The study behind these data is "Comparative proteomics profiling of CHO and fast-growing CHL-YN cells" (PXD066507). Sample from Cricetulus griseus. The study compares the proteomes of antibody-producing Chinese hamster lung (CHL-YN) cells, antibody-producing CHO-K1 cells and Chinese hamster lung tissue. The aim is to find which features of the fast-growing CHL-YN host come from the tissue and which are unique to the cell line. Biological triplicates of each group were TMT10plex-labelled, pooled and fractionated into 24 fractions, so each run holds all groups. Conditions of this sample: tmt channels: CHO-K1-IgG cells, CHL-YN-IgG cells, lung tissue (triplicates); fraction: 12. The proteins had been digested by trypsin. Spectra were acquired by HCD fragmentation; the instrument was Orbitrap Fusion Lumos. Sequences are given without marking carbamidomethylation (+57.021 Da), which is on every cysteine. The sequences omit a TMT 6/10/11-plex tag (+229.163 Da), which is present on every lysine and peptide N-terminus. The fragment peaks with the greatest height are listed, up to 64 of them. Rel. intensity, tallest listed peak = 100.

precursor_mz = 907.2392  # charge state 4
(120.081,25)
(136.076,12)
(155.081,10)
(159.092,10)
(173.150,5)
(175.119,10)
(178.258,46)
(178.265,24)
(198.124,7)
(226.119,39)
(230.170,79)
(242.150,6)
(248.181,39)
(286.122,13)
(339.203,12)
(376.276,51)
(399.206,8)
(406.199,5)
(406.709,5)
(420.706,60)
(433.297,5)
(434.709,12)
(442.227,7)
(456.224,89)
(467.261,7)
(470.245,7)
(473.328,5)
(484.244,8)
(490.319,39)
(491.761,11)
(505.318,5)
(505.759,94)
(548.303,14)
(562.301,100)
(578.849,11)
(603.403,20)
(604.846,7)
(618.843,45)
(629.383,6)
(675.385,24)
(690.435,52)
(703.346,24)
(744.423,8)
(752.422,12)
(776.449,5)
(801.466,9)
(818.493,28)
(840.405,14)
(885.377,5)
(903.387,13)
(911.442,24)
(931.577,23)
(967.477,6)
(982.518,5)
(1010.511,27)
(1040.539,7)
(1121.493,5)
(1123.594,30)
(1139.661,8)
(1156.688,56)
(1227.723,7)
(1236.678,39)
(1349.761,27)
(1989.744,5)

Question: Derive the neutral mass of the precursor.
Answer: A neutral mass of 3624.928 Da follows from (m/z − 1.00728) × 4.

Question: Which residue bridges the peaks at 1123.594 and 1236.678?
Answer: A difference of 113.084 is observed; it matches leucine or isoleucine (L/I), residue mass 113.084.

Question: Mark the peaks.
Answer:
* 562.301 = b9++
* 505.759 = b8++
* 456.224 = b7++
* 230.170 = intact tag
* 420.706 = b6++
* 1156.688 = y8
* 690.435 = y4
* 376.276 = y1
* 618.843 = b10++
* 490.319 = y2
* 226.119 = internal PQ
* 1236.678 = b10
* 1123.594 = b9
* 818.493 = y5
* 1349.761 = b11
* 1010.511 = b8
* 120.081 = imm(F)
* 703.346 = b5
* 675.385 = b11++
* 911.442 = b7
* 931.577 = y6
* 603.403 = y3
* 840.405 = b6
* 286.122 = internal PGM
* 752.422 = b13++
* 339.203 = internal PQL
* 578.849 = y8++
* 155.081 = internal PG
* 801.466 = y5-NH3
* 1139.661 = y8-NH3
* 399.206 = internal LPGM
* 467.261 = internal PQLQ
* 198.124 = internal PQ-CO
* 1227.723 = y9
* 242.150 = internal QL
* 982.518 = a8

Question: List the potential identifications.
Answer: TGEGEHAVLLLPGMLGSGSTDFAPQLQSLNK
Confidence: almost certain
Not ruled out: none found

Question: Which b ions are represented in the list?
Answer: b5, b6, b7, b8, b9, b10, b11 and b13.

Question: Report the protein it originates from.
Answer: Biphenyl hydrolase like (Bphl, G3IEG5), residues 56 to 86.

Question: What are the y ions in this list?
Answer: y1, y2, y3, y4, y5, y6, y8 and y9.

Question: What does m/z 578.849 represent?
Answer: m/z 578.849 is due to y8++, that is, the last 8 residues (PQLQSLNK), charge 2+.